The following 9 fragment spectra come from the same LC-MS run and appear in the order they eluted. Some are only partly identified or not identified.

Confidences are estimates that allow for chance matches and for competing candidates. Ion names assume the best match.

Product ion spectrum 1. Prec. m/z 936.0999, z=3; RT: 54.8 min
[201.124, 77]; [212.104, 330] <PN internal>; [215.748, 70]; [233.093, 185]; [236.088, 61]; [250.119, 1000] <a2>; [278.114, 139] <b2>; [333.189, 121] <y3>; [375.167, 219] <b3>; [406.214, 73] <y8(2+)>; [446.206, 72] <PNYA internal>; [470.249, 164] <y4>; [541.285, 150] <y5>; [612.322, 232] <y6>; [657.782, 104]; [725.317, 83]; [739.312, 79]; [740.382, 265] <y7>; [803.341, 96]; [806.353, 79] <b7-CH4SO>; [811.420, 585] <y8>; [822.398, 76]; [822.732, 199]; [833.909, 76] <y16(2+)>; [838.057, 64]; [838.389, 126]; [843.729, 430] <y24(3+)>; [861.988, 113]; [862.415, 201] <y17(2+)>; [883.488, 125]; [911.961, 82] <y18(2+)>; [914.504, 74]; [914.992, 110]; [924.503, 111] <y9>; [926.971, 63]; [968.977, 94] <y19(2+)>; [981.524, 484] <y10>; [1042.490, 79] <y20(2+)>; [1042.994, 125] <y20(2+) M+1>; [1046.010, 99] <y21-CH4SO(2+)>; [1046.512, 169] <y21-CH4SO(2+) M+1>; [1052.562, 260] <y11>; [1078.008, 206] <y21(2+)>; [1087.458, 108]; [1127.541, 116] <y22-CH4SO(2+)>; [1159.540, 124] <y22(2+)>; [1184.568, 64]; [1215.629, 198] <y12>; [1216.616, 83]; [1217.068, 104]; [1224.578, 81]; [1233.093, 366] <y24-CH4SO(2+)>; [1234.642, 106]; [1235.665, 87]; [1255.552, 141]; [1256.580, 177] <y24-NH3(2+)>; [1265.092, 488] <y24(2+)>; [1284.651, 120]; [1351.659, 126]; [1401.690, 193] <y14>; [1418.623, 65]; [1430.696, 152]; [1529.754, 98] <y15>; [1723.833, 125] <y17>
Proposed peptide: NYPNYAM[Oxidation]NVGHQGEYAGIAQAAHSAR, probability 99%

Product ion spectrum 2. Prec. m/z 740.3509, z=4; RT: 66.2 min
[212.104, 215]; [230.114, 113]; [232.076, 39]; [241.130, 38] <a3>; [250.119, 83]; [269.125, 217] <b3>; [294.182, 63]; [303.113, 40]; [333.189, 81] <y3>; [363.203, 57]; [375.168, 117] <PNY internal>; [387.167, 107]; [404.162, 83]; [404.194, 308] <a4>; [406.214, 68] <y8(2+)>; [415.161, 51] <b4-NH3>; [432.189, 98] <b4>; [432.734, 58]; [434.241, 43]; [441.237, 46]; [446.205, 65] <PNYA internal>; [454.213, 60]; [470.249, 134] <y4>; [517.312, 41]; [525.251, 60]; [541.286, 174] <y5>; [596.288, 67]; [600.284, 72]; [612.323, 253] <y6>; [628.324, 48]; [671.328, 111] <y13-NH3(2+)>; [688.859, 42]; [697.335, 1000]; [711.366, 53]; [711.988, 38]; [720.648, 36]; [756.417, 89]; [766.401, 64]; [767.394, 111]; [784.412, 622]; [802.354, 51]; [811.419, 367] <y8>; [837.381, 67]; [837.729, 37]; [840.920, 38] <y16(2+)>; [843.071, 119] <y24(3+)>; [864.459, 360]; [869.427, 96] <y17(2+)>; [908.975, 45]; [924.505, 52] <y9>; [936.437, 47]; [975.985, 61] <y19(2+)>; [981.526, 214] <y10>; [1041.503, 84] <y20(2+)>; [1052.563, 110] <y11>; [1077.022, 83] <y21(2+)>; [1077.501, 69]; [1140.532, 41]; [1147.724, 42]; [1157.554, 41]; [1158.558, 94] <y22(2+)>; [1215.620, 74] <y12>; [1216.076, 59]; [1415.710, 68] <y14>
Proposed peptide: GPNYPNYAMNVGHQGE[Methyl]YAGIAQAAHSAR, probability 85%

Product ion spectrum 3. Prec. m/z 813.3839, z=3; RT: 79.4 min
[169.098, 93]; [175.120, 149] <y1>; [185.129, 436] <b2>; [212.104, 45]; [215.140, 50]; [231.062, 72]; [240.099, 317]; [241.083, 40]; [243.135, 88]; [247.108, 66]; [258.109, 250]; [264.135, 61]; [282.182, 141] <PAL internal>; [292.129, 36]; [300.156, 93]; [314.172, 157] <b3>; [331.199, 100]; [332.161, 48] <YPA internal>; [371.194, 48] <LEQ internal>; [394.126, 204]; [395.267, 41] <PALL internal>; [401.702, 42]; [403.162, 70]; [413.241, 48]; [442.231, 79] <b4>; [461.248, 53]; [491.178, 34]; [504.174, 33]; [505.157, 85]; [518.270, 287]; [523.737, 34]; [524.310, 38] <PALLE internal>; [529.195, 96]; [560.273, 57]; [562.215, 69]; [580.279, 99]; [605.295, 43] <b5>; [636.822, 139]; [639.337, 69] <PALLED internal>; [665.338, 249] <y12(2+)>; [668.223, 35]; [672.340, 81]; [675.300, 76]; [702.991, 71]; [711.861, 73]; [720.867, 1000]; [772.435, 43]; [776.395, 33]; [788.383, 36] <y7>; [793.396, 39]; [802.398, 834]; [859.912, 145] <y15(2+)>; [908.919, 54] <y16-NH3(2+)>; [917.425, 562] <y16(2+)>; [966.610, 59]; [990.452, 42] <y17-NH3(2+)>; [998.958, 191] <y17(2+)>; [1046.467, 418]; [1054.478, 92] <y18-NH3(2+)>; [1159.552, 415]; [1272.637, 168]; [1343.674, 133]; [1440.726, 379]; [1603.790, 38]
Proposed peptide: ALEQYDEYPALLEDHFGGSQR, probability 90%

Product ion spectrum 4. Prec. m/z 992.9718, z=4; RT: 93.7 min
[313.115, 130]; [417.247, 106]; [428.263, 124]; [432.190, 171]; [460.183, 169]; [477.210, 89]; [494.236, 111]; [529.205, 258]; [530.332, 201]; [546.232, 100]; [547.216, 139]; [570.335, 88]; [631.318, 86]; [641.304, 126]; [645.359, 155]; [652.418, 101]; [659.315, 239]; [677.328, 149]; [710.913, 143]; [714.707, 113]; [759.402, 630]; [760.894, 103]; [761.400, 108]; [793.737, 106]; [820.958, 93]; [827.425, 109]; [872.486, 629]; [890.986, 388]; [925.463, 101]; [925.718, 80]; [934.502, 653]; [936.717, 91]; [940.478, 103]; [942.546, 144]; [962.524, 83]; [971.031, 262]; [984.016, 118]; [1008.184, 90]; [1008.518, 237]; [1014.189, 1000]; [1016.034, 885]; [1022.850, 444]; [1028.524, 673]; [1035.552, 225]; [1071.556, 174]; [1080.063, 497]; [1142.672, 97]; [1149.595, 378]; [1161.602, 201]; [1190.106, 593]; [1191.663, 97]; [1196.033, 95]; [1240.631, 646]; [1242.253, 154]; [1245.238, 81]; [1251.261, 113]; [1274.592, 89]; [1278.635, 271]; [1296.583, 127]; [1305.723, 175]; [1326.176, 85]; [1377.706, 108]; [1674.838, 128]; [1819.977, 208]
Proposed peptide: not identified

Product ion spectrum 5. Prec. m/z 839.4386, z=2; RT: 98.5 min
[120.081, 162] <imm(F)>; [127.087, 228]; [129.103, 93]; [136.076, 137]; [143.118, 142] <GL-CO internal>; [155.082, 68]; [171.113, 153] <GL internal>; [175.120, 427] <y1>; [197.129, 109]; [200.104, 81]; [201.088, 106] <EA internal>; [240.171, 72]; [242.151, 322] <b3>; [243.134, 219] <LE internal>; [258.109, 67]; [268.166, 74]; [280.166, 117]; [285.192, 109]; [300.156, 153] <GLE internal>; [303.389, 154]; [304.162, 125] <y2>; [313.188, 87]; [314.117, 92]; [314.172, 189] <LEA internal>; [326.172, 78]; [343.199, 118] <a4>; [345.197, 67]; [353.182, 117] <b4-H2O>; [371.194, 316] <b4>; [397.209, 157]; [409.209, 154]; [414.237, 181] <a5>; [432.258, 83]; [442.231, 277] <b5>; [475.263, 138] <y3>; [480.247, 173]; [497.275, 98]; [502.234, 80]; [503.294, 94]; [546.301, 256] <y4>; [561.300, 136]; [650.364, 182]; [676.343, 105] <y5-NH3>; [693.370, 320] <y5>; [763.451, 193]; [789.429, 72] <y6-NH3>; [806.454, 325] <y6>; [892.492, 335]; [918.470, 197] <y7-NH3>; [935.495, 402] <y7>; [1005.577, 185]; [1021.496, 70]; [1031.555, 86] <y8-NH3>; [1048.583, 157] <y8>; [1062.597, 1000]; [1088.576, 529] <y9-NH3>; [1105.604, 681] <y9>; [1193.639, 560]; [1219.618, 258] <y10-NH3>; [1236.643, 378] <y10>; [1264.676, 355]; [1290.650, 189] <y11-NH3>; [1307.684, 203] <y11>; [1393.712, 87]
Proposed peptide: AGLEAMGLELFAK[Carbamyl]ER, probability 85%

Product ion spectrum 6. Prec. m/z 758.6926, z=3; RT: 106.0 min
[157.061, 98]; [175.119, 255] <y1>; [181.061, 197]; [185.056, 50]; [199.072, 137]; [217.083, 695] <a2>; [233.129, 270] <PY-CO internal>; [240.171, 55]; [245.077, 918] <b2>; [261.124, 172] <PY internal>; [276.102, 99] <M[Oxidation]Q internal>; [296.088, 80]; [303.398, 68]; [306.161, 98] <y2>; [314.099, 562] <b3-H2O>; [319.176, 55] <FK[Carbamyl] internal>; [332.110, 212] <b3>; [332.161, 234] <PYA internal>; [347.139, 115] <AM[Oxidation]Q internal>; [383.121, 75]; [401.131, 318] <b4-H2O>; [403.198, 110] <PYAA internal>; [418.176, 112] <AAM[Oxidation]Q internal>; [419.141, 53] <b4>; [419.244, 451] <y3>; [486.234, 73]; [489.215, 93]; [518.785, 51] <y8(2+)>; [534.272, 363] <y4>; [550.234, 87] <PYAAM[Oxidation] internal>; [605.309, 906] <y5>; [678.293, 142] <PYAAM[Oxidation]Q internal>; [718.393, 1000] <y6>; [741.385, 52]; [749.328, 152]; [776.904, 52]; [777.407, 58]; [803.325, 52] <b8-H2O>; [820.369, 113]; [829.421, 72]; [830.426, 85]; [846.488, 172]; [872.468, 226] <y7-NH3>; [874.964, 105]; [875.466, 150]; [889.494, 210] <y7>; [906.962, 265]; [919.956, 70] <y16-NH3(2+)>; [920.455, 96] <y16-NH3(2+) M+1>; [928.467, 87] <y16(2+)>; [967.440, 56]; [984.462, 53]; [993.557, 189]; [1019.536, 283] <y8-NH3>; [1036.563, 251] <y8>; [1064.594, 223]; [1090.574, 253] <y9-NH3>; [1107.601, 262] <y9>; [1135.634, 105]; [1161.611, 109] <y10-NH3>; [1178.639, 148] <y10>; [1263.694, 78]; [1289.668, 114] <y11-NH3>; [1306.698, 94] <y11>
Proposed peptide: DESSPYAAM[Oxidation]QAAFK[Carbamyl]IADLMR, probability 90%

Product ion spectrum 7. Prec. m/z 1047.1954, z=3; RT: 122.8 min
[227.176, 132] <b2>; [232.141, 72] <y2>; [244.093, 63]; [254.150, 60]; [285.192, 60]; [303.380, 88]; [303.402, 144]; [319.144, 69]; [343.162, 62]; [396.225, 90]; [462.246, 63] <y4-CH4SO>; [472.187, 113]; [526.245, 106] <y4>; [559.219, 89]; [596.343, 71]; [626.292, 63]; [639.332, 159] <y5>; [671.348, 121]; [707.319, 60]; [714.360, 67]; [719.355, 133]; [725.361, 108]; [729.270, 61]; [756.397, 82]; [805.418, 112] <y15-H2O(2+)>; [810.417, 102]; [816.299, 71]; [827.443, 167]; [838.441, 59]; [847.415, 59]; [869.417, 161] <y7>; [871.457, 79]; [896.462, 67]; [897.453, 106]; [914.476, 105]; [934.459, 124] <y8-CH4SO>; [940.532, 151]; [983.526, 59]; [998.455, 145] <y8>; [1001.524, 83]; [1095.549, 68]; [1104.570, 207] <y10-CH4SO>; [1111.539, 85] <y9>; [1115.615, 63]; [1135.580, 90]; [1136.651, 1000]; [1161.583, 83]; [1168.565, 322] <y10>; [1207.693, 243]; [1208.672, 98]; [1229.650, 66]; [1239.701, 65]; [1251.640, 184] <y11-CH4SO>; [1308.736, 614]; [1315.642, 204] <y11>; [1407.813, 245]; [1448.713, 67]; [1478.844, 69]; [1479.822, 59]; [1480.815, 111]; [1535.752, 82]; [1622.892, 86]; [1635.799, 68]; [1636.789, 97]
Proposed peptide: IIAETGAGQHGVGTSMAGALFGLETEIFM[Oxidation]GR as its M+2 isotope, probability 85%

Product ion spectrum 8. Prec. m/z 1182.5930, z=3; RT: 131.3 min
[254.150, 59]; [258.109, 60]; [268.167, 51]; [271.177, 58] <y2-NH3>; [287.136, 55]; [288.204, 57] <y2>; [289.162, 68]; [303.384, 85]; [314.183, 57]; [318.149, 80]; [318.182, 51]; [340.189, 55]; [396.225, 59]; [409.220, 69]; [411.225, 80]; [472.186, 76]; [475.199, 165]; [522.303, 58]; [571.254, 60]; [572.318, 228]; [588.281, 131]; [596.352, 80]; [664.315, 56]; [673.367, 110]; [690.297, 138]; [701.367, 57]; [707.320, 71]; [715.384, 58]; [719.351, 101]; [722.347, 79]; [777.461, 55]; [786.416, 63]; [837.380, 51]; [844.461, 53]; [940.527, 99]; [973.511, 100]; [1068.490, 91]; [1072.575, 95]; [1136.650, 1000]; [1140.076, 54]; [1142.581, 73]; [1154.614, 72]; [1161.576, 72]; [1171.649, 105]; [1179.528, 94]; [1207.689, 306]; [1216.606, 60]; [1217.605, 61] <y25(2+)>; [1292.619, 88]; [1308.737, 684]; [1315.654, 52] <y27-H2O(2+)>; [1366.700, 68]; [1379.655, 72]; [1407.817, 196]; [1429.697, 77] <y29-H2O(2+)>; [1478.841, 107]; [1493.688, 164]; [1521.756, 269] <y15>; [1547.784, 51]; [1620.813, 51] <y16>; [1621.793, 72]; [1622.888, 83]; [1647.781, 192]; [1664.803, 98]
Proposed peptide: GN[Deamidated]PTVEAEVLTAGGGYGHTIVPSGASTGTFEAVELR, probability 35%

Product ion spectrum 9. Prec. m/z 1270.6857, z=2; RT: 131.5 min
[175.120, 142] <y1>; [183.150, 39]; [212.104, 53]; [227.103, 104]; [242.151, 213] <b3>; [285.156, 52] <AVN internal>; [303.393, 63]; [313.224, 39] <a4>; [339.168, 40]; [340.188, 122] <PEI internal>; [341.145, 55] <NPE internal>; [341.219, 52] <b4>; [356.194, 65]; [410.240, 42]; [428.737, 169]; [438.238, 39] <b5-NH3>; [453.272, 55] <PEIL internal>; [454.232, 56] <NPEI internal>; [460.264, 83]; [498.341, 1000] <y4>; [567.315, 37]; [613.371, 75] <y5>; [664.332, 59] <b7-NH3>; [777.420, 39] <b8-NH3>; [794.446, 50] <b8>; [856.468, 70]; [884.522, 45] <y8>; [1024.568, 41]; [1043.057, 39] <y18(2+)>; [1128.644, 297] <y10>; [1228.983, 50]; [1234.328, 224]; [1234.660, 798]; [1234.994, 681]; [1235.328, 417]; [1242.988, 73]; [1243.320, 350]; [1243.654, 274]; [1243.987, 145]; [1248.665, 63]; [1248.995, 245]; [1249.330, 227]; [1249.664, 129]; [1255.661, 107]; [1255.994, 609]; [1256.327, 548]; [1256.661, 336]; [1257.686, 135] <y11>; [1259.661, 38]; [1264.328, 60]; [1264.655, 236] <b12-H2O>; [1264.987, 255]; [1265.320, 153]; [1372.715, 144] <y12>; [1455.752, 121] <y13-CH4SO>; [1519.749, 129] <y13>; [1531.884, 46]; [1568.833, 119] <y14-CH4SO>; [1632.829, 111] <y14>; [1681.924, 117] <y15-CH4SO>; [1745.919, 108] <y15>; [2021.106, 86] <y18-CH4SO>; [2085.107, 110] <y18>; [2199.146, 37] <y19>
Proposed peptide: GLAVNPEILLM[Oxidation]DEPFSALDPLIR as its M+1 isotope, probability 99%

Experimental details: The sample was taken from Methanococcus maripaludis. Sample conditions: strain: JJ (DSM 2067); genome: CP026606; material: cells; medium: McSe medium. Protein cleavage by trypsin. Spectra from Q Exactive, fragmentation method HCD.